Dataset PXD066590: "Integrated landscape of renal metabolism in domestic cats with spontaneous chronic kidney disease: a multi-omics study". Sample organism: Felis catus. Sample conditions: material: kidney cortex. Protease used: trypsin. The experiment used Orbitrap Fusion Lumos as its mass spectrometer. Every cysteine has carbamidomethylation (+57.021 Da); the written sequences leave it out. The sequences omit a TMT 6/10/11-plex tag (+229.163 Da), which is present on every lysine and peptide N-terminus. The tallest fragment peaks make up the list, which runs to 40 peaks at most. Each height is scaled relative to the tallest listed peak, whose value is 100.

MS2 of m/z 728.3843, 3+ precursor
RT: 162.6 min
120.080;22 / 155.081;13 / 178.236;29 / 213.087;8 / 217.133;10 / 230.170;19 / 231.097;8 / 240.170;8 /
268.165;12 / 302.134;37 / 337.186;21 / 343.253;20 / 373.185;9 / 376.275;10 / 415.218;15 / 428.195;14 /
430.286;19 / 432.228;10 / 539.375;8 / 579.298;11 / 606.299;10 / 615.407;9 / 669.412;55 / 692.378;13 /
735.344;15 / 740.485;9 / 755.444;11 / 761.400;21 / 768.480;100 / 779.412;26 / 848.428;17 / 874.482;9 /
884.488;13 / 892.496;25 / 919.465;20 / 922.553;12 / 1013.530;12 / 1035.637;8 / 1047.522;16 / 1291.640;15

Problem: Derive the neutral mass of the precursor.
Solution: The neutral mass is 2182.131 Da, from (m/z − 1.00728) × 3.

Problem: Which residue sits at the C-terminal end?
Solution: R, arginine.

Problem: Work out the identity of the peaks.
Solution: 606.299 y5+, 735.344 y6+ +E, 848.428 y7+ +I, 919.465 y8+ +A, 1047.522 y9+ +Q, 1291.640 y11+ +PF, 432.228 b2+ +SD, 579.298 b3+ +F, 692.378 b4+ +L, 779.412 b5+ +S, 892.496 b6+ +L, 761.400 b5-H2O+, 874.482 b6-H2O+, 373.185 internal-PFQ, 120.080 Imm-F, 230.170 whole tag

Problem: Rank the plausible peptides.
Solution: SDFLSLPFQAIECSLAR
Confidence in the match: 99%

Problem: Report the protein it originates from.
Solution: Tudor domain-containing protein (TDRKH, A0ABI7ZAM8), residues 408 to 424.

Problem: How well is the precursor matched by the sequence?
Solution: The deviation from the calculated m/z of 728.3838 is +0.7 ppm.

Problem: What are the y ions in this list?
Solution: y5, y6, y7, y8, y9 and y11.

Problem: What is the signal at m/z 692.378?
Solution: The annotation at m/z 692.378 is b4+, which stands for the first 4 residues (SDFL), charge 1+.